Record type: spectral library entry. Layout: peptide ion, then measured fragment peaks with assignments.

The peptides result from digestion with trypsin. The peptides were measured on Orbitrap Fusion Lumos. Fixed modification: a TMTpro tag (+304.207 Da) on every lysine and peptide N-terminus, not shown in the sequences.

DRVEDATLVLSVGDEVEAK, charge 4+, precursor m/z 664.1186
120.081:4
169.097:6
183.112:3 [int. LS-H2O]
201.123:3 [int. LS]
226.164:3 [y1^2]
226.822:19
229.118:3 [int. VE]
230.169:7
243.423:2
245.076:8 [int. ED]
272.124:4 [int. VGD]
282.181:3
288.170:1
302.098:7 [int. GDE]
305.214:3 [intact tag]
316.166:6
316.209:3
317.198:3 [y3-H2O^2]
340.166:2
355.160:3
359.155:5 [int. SVGD]
369.140:2
388.287:3
418.299:4
435.243:2
450.316:5
451.319:43 [y1]
460.244:7 [b5^2]
489.334:3
495.759:2 [b6^2]
496.279:2
519.638:4
522.357:51 [y2]
546.286:12 [b7^2]
551.349:5
560.372:9
588.827:7
593.824:6 [b8-H2O^2]
602.827:69 [b8^2]
631.409:8
633.388:9 [y3-H2O]
651.399:45 [y3]
652.359:100 [b9^2]
708.903:38 [b10^2]
743.414:59 [b11-H2O^2]
745.451:31
750.468:9 [y4]
752.418:30 [b11^2]
792.949:10 [b12-H2O^2]
801.960:2 [b12^2]
816.530:3
830.461:7 [b13^2]
844.520:17
860.467:2
879.493:2
887.979:15 [b14^2]
888.478:20 [b14^2 M+1]
902.477:2
919.484:4 [b5]
938.513:2
939.000:2
952.497:9 [b15^2]
1091.569:3 [b7]
1124.434:1
1148.605:2
1204.648:7 [b8]
1275.723:2 [a9]
1303.723:6 [b9]
1416.799:2 [b10]
1485.815:3 [b11-H2O]
1504.835:2
2343.142:2
2680.594:2
P(correct): 0.99

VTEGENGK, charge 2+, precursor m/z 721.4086
226.815:52
226.832:29
230.170:36
244.382:8
305.215:21 [intact tag]
313.677:6
376.288:22 [a1]
404.283:52 [b1]
444.292:12
451.322:16 [y1]
477.057:8
477.095:9
505.333:17 [b2]
508.340:15 [y2]
606.381:7 [a3]
622.387:23 [y3]
634.374:32 [b3]
703.404:14
704.397:17
712.899:10 [parent-NH3^2]
745.424:13
808.365:8
808.438:32
809.461:7
820.438:19 [b5]
934.483:17 [b6]
937.491:18 [y6]
991.502:9 [b7]
1004.511:7
1009.504:10
1038.540:56 [y7]
1212.653:22
1268.674:19
1280.682:20
1284.690:28
1285.699:61
1286.697:99
1287.703:100
1314.700:7
P(correct): 0.99

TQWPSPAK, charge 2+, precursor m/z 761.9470
212.303:2
226.822:48
230.170:20
230.977:2
249.642:3
256.785:3
275.102:3
305.215:10 [intact tag]
305.515:3
308.518:3
329.662:3
352.293:3
361.025:3
375.918:3
384.799:3
388.287:4
395.723:3
406.261:21 [b1]
423.288:3
451.320:29 [y1]
506.326:6 [a2]
516.308:9 [b2-H2O]
522.353:3 [y2]
534.320:51 [b2]
582.360:4
619.410:66 [y3]
647.375:4
648.375:8
649.376:9
676.413:3
692.404:35 [a3]
706.441:20 [y4]
720.400:58 [b3]
752.937:6 [parent-H2O^2]
753.434:10 [parent-NH3^2]
785.483:5 [y5-H2O]
803.494:100 [y5]
817.449:6 [b4]
876.487:4 [a5]
904.481:21 [b5]
989.573:20 [y6]
1051.391:3
1072.573:5 [b7]
1090.606:3
1100.606:4 [y7-NH3]
1117.634:5 [y7]
1218.667:6
1293.713:6
1350.738:7
1361.755:23
1365.755:8
1366.759:12
1367.768:36
1368.766:63
P(correct): 0.99

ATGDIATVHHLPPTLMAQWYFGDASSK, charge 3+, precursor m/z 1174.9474
110.071:30 [imm(H)]
173.787:10
226.811:34
226.827:100
232.511:9
235.817:10
243.441:9
304.936:10
339.615:9
376.251:11 [b1]
387.923:9
451.320:13 [y1]
458.757:15
508.291:26
522.557:9
538.349:13 [y2]
548.378:10
571.827:11
585.822:72 [b9^2]
611.323:11 [int. PPTLMA]
640.355:22
649.347:35 [b4]
654.353:86 [b10^2]
696.416:26 [y4]
696.898:14
710.897:47 [b11^2]
745.504:11
833.476:11 [b6]
868.468:25 [y6]
897.469:11
916.509:13 [b7-H2O]
934.513:24 [b7]
979.882:10
1015.547:38 [y7]
1033.585:46 [b8]
1052.025:47 [y16^2]
1080.086:14 [b18^2]
1170.638:29 [b9]
1225.393:13
1266.674:10
1279.709:12 [a10]
1307.692:21 [b10]
1397.455:11
1414.707:17
1420.783:28 [b11]
1679.116:11
1684.382:12
1883.439:10
1929.884:11
2103.032:17 [y16]
2982.099:48
3295.419:12
3338.305:11
P(correct): 0.99

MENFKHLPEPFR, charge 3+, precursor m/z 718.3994
175.119:14 [y1]
213.086:4
217.133:1
226.810:2
226.826:13
227.102:1
230.170:11
245.128:2
262.155:1
305.160:2 [y2-NH3]
305.214:7 [intact tag]
323.225:3
359.206:2
360.155:3
383.202:1
388.287:3
400.228:2
402.212:9 [y3-NH3]
408.261:3 [a1]
419.239:28 [y3]
436.255:7 [b1]
451.317:4
465.928:3
503.622:1
548.284:1 [y4]
565.297:6 [b2]
578.989:1
579.321:3
584.352:2
628.308:4 [y5-NH3]
629.858:11 [b5^2]
645.334:36 [y5]
679.340:4 [b3]
684.391:6
698.388:19 [b6^2]
713.057:6
754.929:8 [b7^2]
755.432:10 [b7^2 M+1]
758.417:12 [y6]
790.916:3
826.409:3 [b4]
843.437:2
848.460:5
854.481:2
859.473:3 [y11^2]
859.968:4 [y11^2 M+1]
867.976:4 [b9^2]
868.480:5 [b9^2 M+1]
895.475:10 [y7]
925.488:5
963.011:8
991.023:11
991.524:16
996.529:10
997.029:23
999.032:11
999.532:39
1000.033:100
1013.527:4
1014.028:6
1059.155:2
1076.575:2
1092.958:2
1103.588:2
1104.589:4
1172.647:2
1198.623:1
1200.612:2
1212.655:2
1240.648:3
1241.648:7
1269.641:2
1319.716:2
1321.734:2
1326.736:3
1327.756:3
1348.723:2
1353.726:5
1354.731:7
1434.770:2
1553.847:1
1563.814:2
1579.829:2
1580.828:3
1688.847:1
1694.866:2
1695.846:1
1751.865:1
1768.906:2
1769.906:4
1825.913:5
1827.919:6
1831.910:6
1842.935:16
1843.942:24
1845.943:32
1872.931:5
P(correct): 0.99